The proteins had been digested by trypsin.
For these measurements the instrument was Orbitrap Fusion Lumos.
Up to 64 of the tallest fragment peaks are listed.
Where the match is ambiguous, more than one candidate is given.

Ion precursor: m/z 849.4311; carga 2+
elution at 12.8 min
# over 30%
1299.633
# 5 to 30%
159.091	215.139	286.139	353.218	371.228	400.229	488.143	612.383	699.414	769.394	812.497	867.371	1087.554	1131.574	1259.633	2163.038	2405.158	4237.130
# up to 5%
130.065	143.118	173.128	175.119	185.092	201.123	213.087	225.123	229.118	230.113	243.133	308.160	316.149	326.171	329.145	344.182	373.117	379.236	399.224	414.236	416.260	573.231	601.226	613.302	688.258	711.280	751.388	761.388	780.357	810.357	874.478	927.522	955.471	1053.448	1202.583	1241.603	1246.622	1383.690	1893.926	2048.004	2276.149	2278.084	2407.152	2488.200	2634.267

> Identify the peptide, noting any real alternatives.
LDGIPDC[Carbamidomethyl]DISPVQIR (confident)

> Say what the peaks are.
mz,ion
175.119,y1
185.092,int(SP)
201.123,a2
213.087,int(PD)
229.118,b2
286.139,b3
316.149,int(DIS)
326.171,int(IPD)
371.228,a4
373.117,int(PDC[Carbamidomethyl])
399.224,b4
416.260,y3
488.143,int(PDC[Carbamidomethyl]D)
601.226,int(PDC[Carbamidomethyl]DI)
612.383,y5
688.258,int(PDC[Carbamidomethyl]DIS)
699.414,y6
812.497,y7
927.522,y8
1087.554,y9
1202.583,y10
1299.633,y11